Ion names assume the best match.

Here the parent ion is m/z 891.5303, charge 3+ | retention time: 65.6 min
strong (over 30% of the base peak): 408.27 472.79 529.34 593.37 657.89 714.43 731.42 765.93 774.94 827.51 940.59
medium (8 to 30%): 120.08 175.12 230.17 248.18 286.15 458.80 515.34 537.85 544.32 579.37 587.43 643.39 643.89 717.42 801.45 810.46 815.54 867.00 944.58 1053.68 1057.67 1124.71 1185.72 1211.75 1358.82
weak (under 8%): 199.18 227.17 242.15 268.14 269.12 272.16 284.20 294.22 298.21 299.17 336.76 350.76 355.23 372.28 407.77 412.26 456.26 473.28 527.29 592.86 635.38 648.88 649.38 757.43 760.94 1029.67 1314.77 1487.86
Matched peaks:
* 175.12 = y(1)
* 473.28 = y(4)
* 544.32 = y(5)
* 643.39 = y(6)
* 714.43 = y(7)
* 827.51 = y(8)
* 940.59 = y(9)
* 1053.68 = y(10)
* 1124.71 = y(11)
* 1211.75 = y(12)
* 1358.82 = y(13)
* 1487.86 = y(14)
* 587.43 = b(1)
* 294.22 = b(1)^2
* 350.76 = b(2)^2
* 815.54 = b(3)
* 408.27 = b(3)^2
* 944.58 = b(4)
* 472.79 = b(4)^2
* 1057.67 = b(5)
* 529.34 = b(5)^2
* 1185.72 = b(6)
* 593.37 = b(6)^2
* 1314.77 = b(7)
* 657.89 = b(7)^2
* 731.42 = b(8)^2
* 774.94 = b(9)^2
* 810.46 = b(10)^2
* 867.00 = b(11)^2
* 286.15 = y(2)-17
* 456.26 = y(4)-17
* 527.29 = y(5)-17
* 648.88 = b(7)-18^2
* 649.38 = b(7)-17^2
* 765.93 = b(9)-18^2
* 801.45 = b(10)-18^2
* 1029.67 = a(5)
* 199.18 = internal II-28
* 227.17 = internal II
* 242.15 = internal LQ
* 272.16 = internal SAI
* 284.20 = internal LAV
* 298.21 = internal AII
* 299.17 = internal GLQ
* 355.23 = internal LAVA
* 120.08 = imm. F
* 230.17 = intact tag
Top hit: [+229.1629]-K[+229.1629]LDELQEFSAIILAVAGLQR
Assignment confidence: near certain
Close rivals: none found
Molecular formula: C116[13C]8H208N28[15N]2O34
Calculated monoisotopic mass: 2671.5678 Da
Mass error: +0.5 ppm
Bonds covered: 17 of 19
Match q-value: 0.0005
From protein: Porphobilinogen deaminase (Hmbs, A0A8I5ZK51)
Species: Rattus norvegicus
Precursor neutral mass: 2671.569 Da

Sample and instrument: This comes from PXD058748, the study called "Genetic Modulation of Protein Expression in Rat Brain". In terms of species, the sample is from Rattus norvegicus. Experimental condition: material: whole brain. The proteins underwent trypsin digestion. Precursors were fragmented using HCD; instrument: Orbitrap Fusion.